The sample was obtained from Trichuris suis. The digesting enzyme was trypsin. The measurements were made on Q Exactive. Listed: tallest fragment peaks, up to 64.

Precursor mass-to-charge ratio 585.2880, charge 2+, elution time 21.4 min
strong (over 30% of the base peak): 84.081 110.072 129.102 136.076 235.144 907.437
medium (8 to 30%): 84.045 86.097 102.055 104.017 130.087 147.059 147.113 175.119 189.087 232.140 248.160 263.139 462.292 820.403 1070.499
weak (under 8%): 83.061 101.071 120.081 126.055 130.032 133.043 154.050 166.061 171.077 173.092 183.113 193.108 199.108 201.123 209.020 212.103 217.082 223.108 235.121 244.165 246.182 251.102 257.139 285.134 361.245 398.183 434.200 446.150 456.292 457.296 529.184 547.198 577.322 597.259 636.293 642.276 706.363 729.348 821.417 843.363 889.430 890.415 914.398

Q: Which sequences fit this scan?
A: VYSNEDTITK
Match confidence: 99%

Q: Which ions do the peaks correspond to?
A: E-H2O immonium at 84.045, K-NH3 immonium at 84.081, L/I immonium at 86.097, E immonium at 102.055, y1-H2O at 129.102, y1-NH3 at 130.087, Y immonium at 136.076, y1 at 147.113, internal DT-CO at 189.087, internal DT at 217.082, internal YS-CO at 223.108, a2 at 235.144, y2 at 248.160, internal YS at 251.102, b2 at 263.139, y3 at 361.245, internal SNED at 446.150, y4 at 462.292, y5 at 577.322, y6 at 706.363, y7 at 820.403, y8-H2O at 889.430, y8-NH3 at 890.415, y8 at 907.437, y9 at 1070.499

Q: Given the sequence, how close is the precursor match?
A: With a calculated m/z of 585.2879, the error comes to +0.2 ppm.

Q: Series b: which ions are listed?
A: b2.

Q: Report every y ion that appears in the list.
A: y1, y2, y3, y4, y5, y6, y7, y8 and y9.

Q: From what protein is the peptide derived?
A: eEF-1B gamma (M513_09220, A0A085LY45), residues 279 to 288.